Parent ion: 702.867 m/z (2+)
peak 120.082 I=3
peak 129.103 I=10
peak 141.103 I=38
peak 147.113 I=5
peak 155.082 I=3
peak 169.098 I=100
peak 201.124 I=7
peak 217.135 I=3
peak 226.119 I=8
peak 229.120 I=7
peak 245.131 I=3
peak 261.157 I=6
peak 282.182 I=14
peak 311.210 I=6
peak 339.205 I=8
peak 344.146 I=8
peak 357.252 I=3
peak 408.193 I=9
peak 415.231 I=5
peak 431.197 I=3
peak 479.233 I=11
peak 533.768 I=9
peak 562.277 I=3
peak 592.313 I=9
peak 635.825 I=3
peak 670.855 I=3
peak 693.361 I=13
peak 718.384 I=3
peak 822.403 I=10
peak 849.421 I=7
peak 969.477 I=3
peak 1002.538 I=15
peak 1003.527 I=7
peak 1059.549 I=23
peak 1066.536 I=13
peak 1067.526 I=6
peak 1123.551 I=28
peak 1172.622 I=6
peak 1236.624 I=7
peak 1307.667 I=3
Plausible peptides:
1. PAIGPFETLAM[+15.9949]NK | 0.99
Modifications: oxidation on M11
Elemental formula: C63H101N15O19S
Calculated mass: 1403.7119 Da
Explained intensity: 81%
Backbone bonds with an ion: 12 of 12
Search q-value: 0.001
Order not shown by the fragments: none
Interpreted peaks: b2 at 169.098; a2 at 141.103; y10 at 1123.551; y10-CH4SO at 1059.549; b3 at 282.182; y9 at 1066.536; y6 at 693.361; y4 at 479.233; y7 at 822.403; y1-H2O at 129.103; y9++ at 533.768; y3 at 408.193; y5 at 592.313; b4 at 339.205; y11 at 1236.624; a4 at 311.210; y2 at 261.157; y1 at 147.113; y4-CH4SO at 415.231; internal PF-CO at 217.135; imm F at 120.082; y10++ at 562.277; internal GP at 155.082; internal GPFE at 431.197; y8 at 969.477; y12 at 1307.667; internal PF at 245.131

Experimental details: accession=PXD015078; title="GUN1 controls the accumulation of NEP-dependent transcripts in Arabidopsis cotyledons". This one is from Arabidopsis thaliana. Sample conditions: strain: Col-0; genotype: wild type; material: seedlings (cotyledons); treatment: lincomycin; time: 6 days after sowing; extract: soluble protein fraction. Digestion enzyme: trypsin. Tandem mass spectra were obtained on Q Exactive.